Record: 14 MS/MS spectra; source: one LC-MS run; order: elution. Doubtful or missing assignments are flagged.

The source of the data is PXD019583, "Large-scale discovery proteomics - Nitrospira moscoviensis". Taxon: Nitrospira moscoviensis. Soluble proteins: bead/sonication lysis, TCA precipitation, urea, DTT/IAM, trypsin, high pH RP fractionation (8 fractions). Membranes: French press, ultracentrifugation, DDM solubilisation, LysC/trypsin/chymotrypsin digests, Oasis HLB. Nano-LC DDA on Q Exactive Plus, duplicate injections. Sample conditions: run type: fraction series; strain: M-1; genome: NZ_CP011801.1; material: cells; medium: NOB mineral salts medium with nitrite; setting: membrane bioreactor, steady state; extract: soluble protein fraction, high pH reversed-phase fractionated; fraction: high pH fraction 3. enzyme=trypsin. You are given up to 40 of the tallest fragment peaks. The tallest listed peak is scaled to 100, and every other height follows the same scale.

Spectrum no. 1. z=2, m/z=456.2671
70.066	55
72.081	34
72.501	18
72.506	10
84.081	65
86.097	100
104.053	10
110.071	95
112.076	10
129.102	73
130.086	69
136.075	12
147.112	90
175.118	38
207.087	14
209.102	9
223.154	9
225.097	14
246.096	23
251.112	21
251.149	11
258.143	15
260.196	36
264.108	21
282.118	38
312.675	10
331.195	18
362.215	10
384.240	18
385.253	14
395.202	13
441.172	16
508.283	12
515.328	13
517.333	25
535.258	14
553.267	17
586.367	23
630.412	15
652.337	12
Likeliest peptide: GSHISAVLK
Assignment confidence: 99%
Modified residues: none
Cleavages seen: 6 of 8
Taxon: Nitrospira moscoviensis
Residues the ladder does not order: G1-S2, S5-A6
Peaks accounted for:
70.066	55 n/a
72.081	34 imm(V)
72.501	18 n/a
72.506	10 n/a
84.081	65 imm(K-NH3)
86.097	100 imm(L/I)
104.053	10 n/a
110.071	95 imm(H)
112.076	10 n/a
129.102	73 y1-H2O
130.086	69 y1-NH3
136.075	12 n/a
147.112	90 y1
175.118	38 n/a
207.087	14 internal SH-H2O
209.102	9 n/a
223.154	9 internal HI-CO
225.097	14 internal SH
246.096	23 n/a
251.112	21 n/a
251.149	11 internal HI
258.143	15 internal SAV
260.196	36 y2
264.108	21 b3-H2O
282.118	38 b3
312.675	10 n/a
331.195	18 n/a
362.215	10 n/a
384.240	18 y7 2+
385.253	14 n/a
395.202	13 b4
441.172	16 n/a
508.283	12 n/a
515.328	13 n/a
517.333	25 y5
535.258	14 b6-H2O
553.267	17 b6
586.367	23 n/a
630.412	15 y6
652.337	12 b7

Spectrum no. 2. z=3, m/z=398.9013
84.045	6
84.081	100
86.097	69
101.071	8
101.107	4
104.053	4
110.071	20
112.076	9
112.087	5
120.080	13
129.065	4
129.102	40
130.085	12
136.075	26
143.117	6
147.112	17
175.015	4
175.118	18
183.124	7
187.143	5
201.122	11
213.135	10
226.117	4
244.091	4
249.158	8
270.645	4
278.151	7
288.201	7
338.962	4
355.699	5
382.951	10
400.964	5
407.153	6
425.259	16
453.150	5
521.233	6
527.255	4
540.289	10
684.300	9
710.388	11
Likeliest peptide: KKDLGLDHIR
Assignment confidence: 99%
Modified residues: none
Cleavages seen: 6 of 9
Taxon: Nitrospira moscoviensis
Residues the ladder does not order: D3-L4, G5-L6
Peaks accounted for:
84.045	6 n/a
84.081	100 imm(K-NH3)
86.097	69 imm(L/I)
101.071	8 n/a
101.107	4 a1
104.053	4 n/a
110.071	20 imm(H)
112.076	9 n/a
112.087	5 imm(R-NH3)
120.080	13 n/a
129.065	4 n/a
129.102	40 b2 2+
130.085	12 n/a
136.075	26 n/a
143.117	6 n/a
147.112	17 n/a
175.015	4 n/a
175.118	18 y1
183.124	7 n/a
187.143	5 n/a
201.122	11 n/a
213.135	10 y3 2+
226.117	4 n/a
244.091	4 n/a
249.158	8 n/a
270.645	4 y4 2+
278.151	7 n/a
288.201	7 y2
338.962	4 n/a
355.699	5 y6 2+
382.951	10 n/a
400.964	5 n/a
407.153	6 n/a
425.259	16 y3
453.150	5 n/a
521.233	6 n/a
527.255	4 n/a
540.289	10 y4
684.300	9 n/a
710.388	11 y6

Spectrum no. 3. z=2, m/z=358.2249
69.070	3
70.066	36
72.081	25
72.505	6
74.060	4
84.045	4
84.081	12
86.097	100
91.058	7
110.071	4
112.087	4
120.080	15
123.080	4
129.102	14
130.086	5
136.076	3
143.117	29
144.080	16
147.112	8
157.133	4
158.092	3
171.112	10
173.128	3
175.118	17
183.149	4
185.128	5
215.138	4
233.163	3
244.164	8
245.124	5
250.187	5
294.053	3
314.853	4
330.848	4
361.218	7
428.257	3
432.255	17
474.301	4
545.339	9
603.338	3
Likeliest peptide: GIIAVSR
Assignment confidence: 90%
Modified residues: none
Cleavages seen: 4 of 6
Taxon: Nitrospira moscoviensis
Residues the ladder does not order: G1-I2, V5-S6
Peaks accounted for:
69.070	3 n/a
70.066	36 n/a
72.081	25 imm(V)
72.505	6 n/a
74.060	4 n/a
84.045	4 n/a
84.081	12 n/a
86.097	100 imm(L/I)
91.058	7 n/a
110.071	4 n/a
112.087	4 imm(R-NH3)
120.080	15 n/a
123.080	4 n/a
129.102	14 n/a
130.086	5 n/a
136.076	3 n/a
143.117	29 a2
144.080	16 n/a
147.112	8 n/a
157.133	4 internal IA-CO
158.092	3 y1-NH3
171.112	10 b2
173.128	3 n/a
175.118	17 y1
183.149	4 n/a
185.128	5 internal IA
215.138	4 n/a
233.163	3 n/a
244.164	8 n/a
245.124	5 y2-NH3
250.187	5 n/a
294.053	3 n/a
314.853	4 n/a
330.848	4 n/a
361.218	7 y3
428.257	3 n/a
432.255	17 y4
474.301	4 n/a
545.339	9 y5
603.338	3 n/a

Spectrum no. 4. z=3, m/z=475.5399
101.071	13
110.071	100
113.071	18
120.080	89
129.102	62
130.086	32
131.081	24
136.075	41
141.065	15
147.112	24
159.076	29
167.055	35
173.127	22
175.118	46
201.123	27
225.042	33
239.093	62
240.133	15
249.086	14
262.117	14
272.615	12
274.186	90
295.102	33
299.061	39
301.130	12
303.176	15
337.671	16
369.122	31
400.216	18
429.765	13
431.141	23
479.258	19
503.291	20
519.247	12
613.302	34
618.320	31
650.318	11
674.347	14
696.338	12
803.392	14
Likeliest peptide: GTVEDYM(ox)SHDVR
Assignment confidence: 90%
Modified residues: oxidation on M7
Cleavages seen: 4 of 11
Taxon: Nitrospira moscoviensis
Residues the ladder does not order: G1-T2, V3-M7, S8-D10
Peaks accounted for:
101.071	13 n/a
110.071	100 imm(H)
113.071	18 n/a
120.080	89 n/a
129.102	62 n/a
130.086	32 n/a
131.081	24 a2
136.075	41 imm(Y)
141.065	15 b2-H2O
147.112	24 n/a
159.076	29 b2
167.055	35 n/a
173.127	22 n/a
175.118	46 y1
201.123	27 n/a
225.042	33 n/a
239.093	62 n/a
240.133	15 b3-H2O
249.086	14 n/a
262.117	14 n/a
272.615	12 n/a
274.186	90 y2
295.102	33 n/a
299.061	39 n/a
301.130	12 n/a
303.176	15 n/a
337.671	16 n/a
369.122	31 n/a
400.216	18 n/a
429.765	13 n/a
431.141	23 n/a
479.258	19 n/a
503.291	20 n/a
519.247	12 n/a
613.302	34 y5
618.320	31 n/a
650.318	11 n/a
674.347	14 n/a
696.338	12 y6-CH4SO
803.392	14 n/a

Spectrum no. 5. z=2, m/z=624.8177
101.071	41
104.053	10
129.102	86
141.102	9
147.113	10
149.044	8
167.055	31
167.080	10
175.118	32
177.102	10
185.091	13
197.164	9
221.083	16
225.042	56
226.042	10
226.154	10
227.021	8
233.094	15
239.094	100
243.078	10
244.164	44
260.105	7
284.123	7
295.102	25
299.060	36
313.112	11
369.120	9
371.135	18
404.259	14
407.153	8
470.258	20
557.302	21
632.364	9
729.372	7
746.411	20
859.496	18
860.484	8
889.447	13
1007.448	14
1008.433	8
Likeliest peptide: KIYDQMPEPK
Assignment confidence: 90%
Modified residues: none
Cleavages seen: 5 of 9
Taxon: Nitrospira moscoviensis
Residues the ladder does not order: K1-I2, Y3-D4, Q5-M6, P7-E8
Peaks accounted for:
101.071	41 imm(Q)
104.053	10 imm(M)
129.102	86 y1-H2O
141.102	9 n/a
147.113	10 y1
149.044	8 n/a
167.055	31 n/a
167.080	10 n/a
175.118	32 n/a
177.102	10 n/a
185.091	13 n/a
197.164	9 n/a
221.083	16 n/a
225.042	56 n/a
226.042	10 n/a
226.154	10 y2-H2O
227.021	8 n/a
233.094	15 n/a
239.094	100 n/a
243.078	10 n/a
244.164	44 y2
260.105	7 n/a
284.123	7 n/a
295.102	25 n/a
299.060	36 n/a
313.112	11 n/a
369.120	9 n/a
371.135	18 n/a
404.259	14 n/a
407.153	8 n/a
470.258	20 y4
557.302	21 n/a
632.364	9 n/a
729.372	7 y6
746.411	20 n/a
859.496	18 n/a
860.484	8 n/a
889.447	13 n/a
1007.448	14 y8
1008.433	8 n/a

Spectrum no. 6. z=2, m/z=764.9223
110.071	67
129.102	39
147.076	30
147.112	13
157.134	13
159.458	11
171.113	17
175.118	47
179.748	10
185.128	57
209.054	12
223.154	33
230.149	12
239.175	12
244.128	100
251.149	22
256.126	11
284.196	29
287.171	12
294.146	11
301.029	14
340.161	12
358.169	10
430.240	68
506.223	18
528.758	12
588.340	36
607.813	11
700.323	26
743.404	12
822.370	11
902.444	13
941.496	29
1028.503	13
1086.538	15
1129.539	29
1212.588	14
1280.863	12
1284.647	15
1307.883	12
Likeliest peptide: IAVVTADRDTQIAR
Assignment confidence: 90%
Modified residues: none
Cleavages seen: 5 of 13
Taxon: Nitrospira moscoviensis
Residues the ladder does not order: I1-A2, V4-D7, R8-D9, T10-A13
Peaks accounted for:
110.071	67 n/a
129.102	39 n/a
147.076	30 n/a
147.112	13 n/a
157.134	13 a2
159.458	11 n/a
171.113	17 n/a
175.118	47 y1
179.748	10 n/a
185.128	57 b2
209.054	12 n/a
223.154	33 n/a
230.149	12 n/a
239.175	12 n/a
244.128	100 n/a
251.149	22 n/a
256.126	11 n/a
284.196	29 b3
287.171	12 n/a
294.146	11 n/a
301.029	14 n/a
340.161	12 n/a
358.169	10 n/a
430.240	68 y7 2+
506.223	18 n/a
528.758	12 n/a
588.340	36 y5
607.813	11 n/a
700.323	26 n/a
743.404	12 n/a
822.370	11 n/a
902.444	13 n/a
941.496	29 b9
1028.503	13 y9-NH3
1086.538	15 n/a
1129.539	29 n/a
1212.588	14 n/a
1280.863	12 n/a
1284.647	15 n/a
1307.883	12 n/a

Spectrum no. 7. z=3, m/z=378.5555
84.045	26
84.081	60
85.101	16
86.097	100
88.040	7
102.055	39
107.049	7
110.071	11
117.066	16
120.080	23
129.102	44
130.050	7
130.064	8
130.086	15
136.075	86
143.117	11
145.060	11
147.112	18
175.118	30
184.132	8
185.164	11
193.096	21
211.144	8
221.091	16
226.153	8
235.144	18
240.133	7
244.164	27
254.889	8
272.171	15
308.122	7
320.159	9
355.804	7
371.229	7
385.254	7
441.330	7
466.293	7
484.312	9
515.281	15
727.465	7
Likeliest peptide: SGYVIEKLPK
Assignment confidence: 99%
Modified residues: none
Cleavages seen: 5 of 9
Taxon: Nitrospira moscoviensis
Residues the ladder does not order: S1-G2, I5-L8
Peaks accounted for:
84.045	26 imm(E-H2O)
84.081	60 imm(K-NH3)
85.101	16 n/a
86.097	100 imm(L/I)
88.040	7 n/a
102.055	39 imm(E)
107.049	7 n/a
110.071	11 n/a
117.066	16 a2
120.080	23 n/a
129.102	44 y1-H2O
130.050	7 n/a
130.064	8 n/a
130.086	15 y1-NH3
136.075	86 imm(Y)
143.117	11 n/a
145.060	11 b2
147.112	18 y1
175.118	30 n/a
184.132	8 n/a
185.164	11 n/a
193.096	21 n/a
211.144	8 n/a
221.091	16 n/a
226.153	8 y2-H2O
235.144	18 n/a
240.133	7 n/a
244.164	27 y2
254.889	8 n/a
272.171	15 n/a
308.122	7 b3
320.159	9 internal GYV
355.804	7 n/a
371.229	7 internal IEK
385.254	7 n/a
441.330	7 n/a
466.293	7 n/a
484.312	9 internal IEKL
515.281	15 n/a
727.465	7 y6

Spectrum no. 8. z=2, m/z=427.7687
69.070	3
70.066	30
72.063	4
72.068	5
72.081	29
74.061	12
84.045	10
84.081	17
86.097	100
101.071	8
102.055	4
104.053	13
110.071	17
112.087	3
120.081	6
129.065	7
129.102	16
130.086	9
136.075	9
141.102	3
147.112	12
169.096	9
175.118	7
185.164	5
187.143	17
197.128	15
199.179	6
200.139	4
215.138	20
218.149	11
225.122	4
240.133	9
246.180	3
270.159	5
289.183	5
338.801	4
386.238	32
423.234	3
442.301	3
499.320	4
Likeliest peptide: EILIPAAK
Assignment confidence: 99%
Modified residues: none
Cleavages seen: 5 of 7
Taxon: Nitrospira moscoviensis
Residues the ladder does not order: E1-L3
Peaks accounted for:
69.070	3 n/a
70.066	30 imm(P)
72.063	4 n/a
72.068	5 n/a
72.081	29 n/a
74.061	12 n/a
84.045	10 imm(E-H2O)
84.081	17 imm(K-NH3)
86.097	100 imm(L/I)
101.071	8 n/a
102.055	4 a1
104.053	13 n/a
110.071	17 n/a
112.087	3 n/a
120.081	6 n/a
129.065	7 n/a
129.102	16 y1-H2O
130.086	9 y1-NH3
136.075	9 n/a
141.102	3 internal PA-CO
147.112	12 y1
169.096	9 internal PA
175.118	7 n/a
185.164	5 n/a
187.143	17 n/a
197.128	15 n/a
199.179	6 n/a
200.139	4 y2-H2O
215.138	20 a2
218.149	11 y2
225.122	4 b2-H2O
240.133	9 internal PAA
246.180	3 n/a
270.159	5 n/a
289.183	5 y3
338.801	4 n/a
386.238	32 y4
423.234	3 n/a
442.301	3 n/a
499.320	4 y5

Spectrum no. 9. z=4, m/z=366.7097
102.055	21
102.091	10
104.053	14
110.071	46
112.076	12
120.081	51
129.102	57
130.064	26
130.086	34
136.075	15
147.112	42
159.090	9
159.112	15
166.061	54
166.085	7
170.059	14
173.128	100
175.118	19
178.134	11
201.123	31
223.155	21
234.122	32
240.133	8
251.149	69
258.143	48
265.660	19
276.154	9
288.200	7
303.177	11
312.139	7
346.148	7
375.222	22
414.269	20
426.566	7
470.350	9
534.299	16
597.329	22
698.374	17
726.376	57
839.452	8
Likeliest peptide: IHPTRIEEIVEK
Assignment confidence: 90%
Modified residues: none
Cleavages seen: 5 of 11
Taxon: Nitrospira moscoviensis
Residues the ladder does not order: I1-H2, P3-R5, I6-I9
Peaks accounted for:
102.055	21 imm(E)
102.091	10 n/a
104.053	14 n/a
110.071	46 imm(H)
112.076	12 n/a
120.081	51 n/a
129.102	57 y1-H2O
130.064	26 n/a
130.086	34 y1-NH3
136.075	15 n/a
147.112	42 y1
159.090	9 n/a
159.112	15 n/a
166.061	54 n/a
166.085	7 n/a
170.059	14 n/a
173.128	100 n/a
175.118	19 n/a
178.134	11 n/a
201.123	31 n/a
223.155	21 a2
234.122	32 n/a
240.133	8 n/a
251.149	69 b2
258.143	48 y2-H2O
265.660	19 n/a
276.154	9 y2
288.200	7 n/a
303.177	11 b5 2+
312.139	7 n/a
346.148	7 n/a
375.222	22 y3
414.269	20 n/a
426.566	7 n/a
470.350	9 n/a
534.299	16 n/a
597.329	22 internal PTRIE
698.374	17 n/a
726.376	57 internal PTRIEE
839.452	8 n/a

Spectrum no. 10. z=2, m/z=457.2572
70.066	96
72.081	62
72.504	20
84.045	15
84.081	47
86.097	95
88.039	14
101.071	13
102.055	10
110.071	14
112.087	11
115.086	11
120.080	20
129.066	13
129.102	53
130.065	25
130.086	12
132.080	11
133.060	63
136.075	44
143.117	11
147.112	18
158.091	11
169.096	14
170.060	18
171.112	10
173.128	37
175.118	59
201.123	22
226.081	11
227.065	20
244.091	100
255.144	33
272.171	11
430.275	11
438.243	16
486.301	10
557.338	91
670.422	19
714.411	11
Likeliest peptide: DQLPALTR
Assignment confidence: 90%
Modified residues: none
Cleavages seen: 3 of 7
Taxon: Nitrospira moscoviensis
Residues the ladder does not order: D1-Q2, P4-T7
Peaks accounted for:
70.066	96 imm(P)
72.081	62 n/a
72.504	20 n/a
84.045	15 imm(Q-NH3)
84.081	47 n/a
86.097	95 imm(L/I)
88.039	14 a1
101.071	13 imm(Q)
102.055	10 n/a
110.071	14 n/a
112.087	11 imm(R-NH3)
115.086	11 n/a
120.080	20 n/a
129.066	13 n/a
129.102	53 n/a
130.065	25 n/a
130.086	12 n/a
132.080	11 n/a
133.060	63 n/a
136.075	44 n/a
143.117	11 n/a
147.112	18 n/a
158.091	11 y1-NH3
169.096	14 internal PA
170.060	18 n/a
171.112	10 n/a
173.128	37 n/a
175.118	59 y1
201.123	22 n/a
226.081	11 b2-H2O
227.065	20 b2-NH3
244.091	100 b2
255.144	33 n/a
272.171	11 n/a
430.275	11 n/a
438.243	16 n/a
486.301	10 n/a
557.338	91 y5
670.422	19 y6
714.411	11 n/a

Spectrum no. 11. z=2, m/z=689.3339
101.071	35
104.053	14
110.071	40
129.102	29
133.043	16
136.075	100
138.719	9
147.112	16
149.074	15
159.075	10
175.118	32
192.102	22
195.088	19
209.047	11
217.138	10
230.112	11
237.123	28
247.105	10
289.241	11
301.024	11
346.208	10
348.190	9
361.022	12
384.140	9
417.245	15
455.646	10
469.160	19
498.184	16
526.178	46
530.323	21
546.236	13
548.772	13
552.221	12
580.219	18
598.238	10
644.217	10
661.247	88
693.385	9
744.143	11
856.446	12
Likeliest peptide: YTQEYYLAAQK
Assignment confidence: 99%
Modified residues: none
Cleavages seen: 6 of 10
Taxon: Nitrospira moscoviensis
Residues the ladder does not order: Y1-E4, A9-Q10
Peaks accounted for:
101.071	35 imm(Q)
104.053	14 n/a
110.071	40 n/a
129.102	29 y1-H2O
133.043	16 n/a
136.075	100 imm(Y)
138.719	9 n/a
147.112	16 y1
149.074	15 n/a
159.075	10 n/a
175.118	32 n/a
192.102	22 n/a
195.088	19 n/a
209.047	11 n/a
217.138	10 n/a
230.112	11 n/a
237.123	28 a2
247.105	10 b2-H2O
289.241	11 n/a
301.024	11 n/a
346.208	10 y3
348.190	9 internal YLA
361.022	12 n/a
384.140	9 n/a
417.245	15 y4
455.646	10 n/a
469.160	19 n/a
498.184	16 n/a
526.178	46 n/a
530.323	21 y5
546.236	13 n/a
548.772	13 y9-NH3 2+
552.221	12 n/a
580.219	18 n/a
598.238	10 n/a
644.217	10 n/a
661.247	88 n/a
693.385	9 y6
744.143	11 n/a
856.446	12 y7

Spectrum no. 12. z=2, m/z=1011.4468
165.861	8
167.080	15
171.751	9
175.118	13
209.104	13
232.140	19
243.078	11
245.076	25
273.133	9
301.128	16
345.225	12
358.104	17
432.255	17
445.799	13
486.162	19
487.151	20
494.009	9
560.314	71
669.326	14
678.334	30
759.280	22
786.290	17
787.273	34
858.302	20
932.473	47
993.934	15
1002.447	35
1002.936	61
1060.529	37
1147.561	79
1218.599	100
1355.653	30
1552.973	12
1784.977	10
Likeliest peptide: QMDEYHASQGSLDQSLGR
Assignment confidence: 99%
Modified residues: none
Cleavages seen: 10 of 17
Taxon: Nitrospira moscoviensis
Residues the ladder does not order: Q1-Y5, G10-D13
Peaks accounted for:
165.861	8 n/a
167.080	15 n/a
171.751	9 n/a
175.118	13 y1
209.104	13 internal HA
232.140	19 y2
243.078	11 b2-NH3
245.076	25 internal DE
273.133	9 internal YH-CO
301.128	16 internal YH
345.225	12 y3
358.104	17 b3-NH3
432.255	17 y4
445.799	13 n/a
486.162	19 b4-H2O
487.151	20 b4-NH3
494.009	9 n/a
560.314	71 y5
669.326	14 y13-H2O 2+
678.334	30 y13 2+
759.280	22 n/a
786.290	17 b6-H2O
787.273	34 b6-NH3
858.302	20 b7-NH3
932.473	47 y9
993.934	15 n/a
1002.447	35 precursor-H2O 2+
1002.936	61 precursor-NH3 2+
1060.529	37 y10
1147.561	79 y11
1218.599	100 y12
1355.653	30 y13
1552.973	12 n/a
1784.977	10 n/a

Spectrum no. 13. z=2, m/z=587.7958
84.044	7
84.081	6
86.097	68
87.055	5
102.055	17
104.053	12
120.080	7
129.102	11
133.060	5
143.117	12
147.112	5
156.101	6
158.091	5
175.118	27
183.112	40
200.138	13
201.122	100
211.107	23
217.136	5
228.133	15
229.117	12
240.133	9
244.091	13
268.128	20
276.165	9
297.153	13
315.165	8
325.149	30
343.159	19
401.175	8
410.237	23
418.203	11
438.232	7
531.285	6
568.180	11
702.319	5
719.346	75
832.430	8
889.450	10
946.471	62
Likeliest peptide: EVGGIMGLNER
Assignment confidence: 99%
Modified residues: none
Cleavages seen: 7 of 10
Taxon: Nitrospira moscoviensis
Residues the ladder does not order: E1-V2, M6-G7, N9-E10
Peaks accounted for:
84.044	7 imm(E-H2O)
84.081	6 n/a
86.097	68 imm(L/I)
87.055	5 imm(N)
102.055	17 a1
104.053	12 imm(M)
120.080	7 n/a
129.102	11 n/a
133.060	5 n/a
143.117	12 n/a
147.112	5 n/a
156.101	6 n/a
158.091	5 y1-NH3
175.118	27 y1
183.112	40 n/a
200.138	13 internal LN-CO
201.122	100 a2
211.107	23 b2-H2O
217.136	5 n/a
228.133	15 internal LN
229.117	12 b2
240.133	9 n/a
244.091	13 internal NE
268.128	20 b3-H2O
276.165	9 n/a
297.153	13 n/a
315.165	8 a4
325.149	30 b4-H2O
343.159	19 b4
401.175	8 y3-NH3
410.237	23 n/a
418.203	11 y3
438.232	7 b5-H2O
531.285	6 y4
568.180	11 n/a
702.319	5 y6-NH3
719.346	75 y6
832.430	8 y7
889.450	10 y8
946.471	62 y9

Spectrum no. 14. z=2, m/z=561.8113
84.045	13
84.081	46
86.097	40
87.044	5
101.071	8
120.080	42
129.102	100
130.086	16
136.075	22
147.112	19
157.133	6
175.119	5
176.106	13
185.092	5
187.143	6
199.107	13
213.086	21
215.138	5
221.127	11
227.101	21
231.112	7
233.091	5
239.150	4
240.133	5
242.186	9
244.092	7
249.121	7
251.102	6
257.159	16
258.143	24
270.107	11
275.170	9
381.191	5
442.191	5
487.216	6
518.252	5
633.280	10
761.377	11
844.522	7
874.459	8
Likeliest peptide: YDGATILLTR
Assignment confidence: 60%
Peaks accounted for:
84.045	13 n/a
84.081	46 n/a
86.097	40 imm(L/I)
87.044	5 n/a
101.071	8 n/a
120.080	42 n/a
129.102	100 n/a
130.086	16 n/a
136.075	22 imm(Y)
147.112	19 n/a
157.133	6 n/a
175.119	5 y1
176.106	13 n/a
185.092	5 n/a
187.143	6 n/a
199.107	13 n/a
213.086	21 n/a
215.138	5 n/a
221.127	11 n/a
227.101	21 n/a
231.112	7 n/a
233.091	5 n/a
239.150	4 n/a
240.133	5 n/a
242.186	9 n/a
244.092	7 n/a
249.121	7 n/a
251.102	6 a2
257.159	16 n/a
258.143	24 n/a
270.107	11 n/a
275.170	9 n/a
381.191	5 n/a
442.191	5 n/a
487.216	6 n/a
518.252	5 n/a
633.280	10 n/a
761.377	11 n/a
844.522	7 y8
874.459	8 n/a